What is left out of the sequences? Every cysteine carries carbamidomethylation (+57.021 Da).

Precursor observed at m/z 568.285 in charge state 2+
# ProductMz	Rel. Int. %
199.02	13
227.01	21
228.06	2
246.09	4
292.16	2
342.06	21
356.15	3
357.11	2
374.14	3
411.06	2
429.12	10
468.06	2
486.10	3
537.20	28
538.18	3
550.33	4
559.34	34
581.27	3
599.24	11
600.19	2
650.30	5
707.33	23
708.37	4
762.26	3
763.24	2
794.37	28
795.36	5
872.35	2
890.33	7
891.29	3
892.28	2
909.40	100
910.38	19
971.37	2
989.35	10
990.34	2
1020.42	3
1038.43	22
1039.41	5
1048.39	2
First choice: PEDSGIYQVK, probability 99%
Molecular formula: C50H78N12O18
Monoisotopic mass: 1134.5557 Da
Matched intensity: 96%
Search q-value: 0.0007
Measured neutral mass: 1134.555 Da
Stretches of unproven order: none
Labelled peaks: 199.02 [a2+]; 227.01 [b2+]; 246.09 [y2+]; 342.06 [b3+]; 356.15 [y3-H2O+]; 374.14 [y3+]; 411.06 [b4-H2O+]; 429.12 [b4+]; 468.06 [b5-H2O+]; 486.10 [b5+]; 537.20 [y4+]; 538.18 [y4+ 13C]; 559.34 [parent-H2O++]; 581.27 [b6-H2O+]; 599.24 [b6+]; 600.19 [b6+ 13C]; 650.30 [y5+]; 707.33 [y6+]; 708.37 [y6+ 13C]; 762.26 [b7+]; 763.24 [b7+ 13C]; 794.37 [y7+]; 795.36 [y7+ 13C]; 872.35 [b8-H2O+]; 890.33 [b8+]; 909.40 [y8+]; 910.38 [y8+ 13C]; 971.37 [b9-H2O+]; 989.35 [b9+]; 990.34 [b9+ 13C]; 1020.42 [y9-H2O+]; 1038.43 [y9+]; 1039.41 [y9+ 13C]

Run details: Recorded for this sample: run type: standard; material: synthetic tryptic peptide pool. For these measurements the instrument was Orbitrap Fusion ETD and fragmentation was done by CID. Fragment tolerance: 0.5 m/z. These are synthetic peptides, not a digest.